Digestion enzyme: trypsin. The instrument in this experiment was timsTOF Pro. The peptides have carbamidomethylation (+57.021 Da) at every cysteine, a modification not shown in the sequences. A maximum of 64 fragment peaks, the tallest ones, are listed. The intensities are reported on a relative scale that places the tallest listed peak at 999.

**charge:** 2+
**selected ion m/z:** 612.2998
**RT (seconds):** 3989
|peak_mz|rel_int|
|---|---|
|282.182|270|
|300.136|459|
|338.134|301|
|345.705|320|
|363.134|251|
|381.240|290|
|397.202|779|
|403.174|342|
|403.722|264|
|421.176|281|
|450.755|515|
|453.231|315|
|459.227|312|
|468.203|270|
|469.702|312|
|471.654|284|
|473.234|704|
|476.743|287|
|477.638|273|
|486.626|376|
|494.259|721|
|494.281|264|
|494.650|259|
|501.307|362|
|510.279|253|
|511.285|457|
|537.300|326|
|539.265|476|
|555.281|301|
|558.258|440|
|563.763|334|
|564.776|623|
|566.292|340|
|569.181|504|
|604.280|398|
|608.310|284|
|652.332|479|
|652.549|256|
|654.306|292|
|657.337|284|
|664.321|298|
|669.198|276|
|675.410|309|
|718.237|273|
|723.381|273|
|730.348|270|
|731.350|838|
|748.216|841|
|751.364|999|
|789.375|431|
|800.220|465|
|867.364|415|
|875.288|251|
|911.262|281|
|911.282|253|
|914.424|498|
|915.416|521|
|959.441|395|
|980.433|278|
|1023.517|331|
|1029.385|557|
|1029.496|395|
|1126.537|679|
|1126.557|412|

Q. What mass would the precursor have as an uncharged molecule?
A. The value is 1222.585 Da, the product of (m/z − 1.00728) and 2.

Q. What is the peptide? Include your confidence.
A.
1) PPAIDWAYYK	98%

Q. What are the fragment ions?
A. y(3)+ = 473.23, y(5)+ = 730.35, y(8)+ = 1029.50, y(9)+ = 1126.56, b(5)+ = 494.26, b(7)+ = 751.36, b(8)+ = 914.42

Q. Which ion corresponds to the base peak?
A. m/z 751.364 is due to b(7)+, that is, the first 7 residues (PPAIDWA), charge 1+.